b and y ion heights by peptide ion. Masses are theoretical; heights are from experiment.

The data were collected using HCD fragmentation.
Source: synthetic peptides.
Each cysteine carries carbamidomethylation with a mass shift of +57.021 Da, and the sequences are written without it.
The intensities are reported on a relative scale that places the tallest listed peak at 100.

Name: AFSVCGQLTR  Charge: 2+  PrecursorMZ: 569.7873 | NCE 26
175.119 4 y1+
219.113 32 b2+
276.167 7 y2+
306.145 22 b3+
367.684 19 y6++
389.251 8 y3+
405.213 3 b4+
417.219 9 y7++
460.735 13 y8++
517.309 3 y4+
534.269 9 y9++
565.244 1 b5+
574.331 39 y5+
734.361 100 y6+
833.430 28 y7+
920.462 85 y8+

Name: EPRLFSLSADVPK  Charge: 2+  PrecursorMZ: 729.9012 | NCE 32
147.113 10 y1+
244.166 100 y2+
343.234 11 y3+
458.261 2 y4+
608.322 2 b11++
616.330 2 y6+
665.380 71 y12++
730.388 61 b6+
816.446 2 y8+
843.472 3 b7+
930.504 2 b8+
1001.541 3 b9+
1116.568 77 b10+
1215.637 38 b11+

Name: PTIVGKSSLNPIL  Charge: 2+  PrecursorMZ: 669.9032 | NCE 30
132.102 46 y1+
199.108 56 b2+
245.186 23 y2+
312.192 48 b3+
342.239 62 y3+
411.260 31 b4+
456.282 7 y4+
468.282 13 b5+
499.287 36 b10++
547.814 100 b11++
596.377 10 b6+
604.356 8 b12++
883.525 11 b9+
928.546 21 y9+
997.568 82 b10+
1027.615 21 y10+
1140.699 13 y11+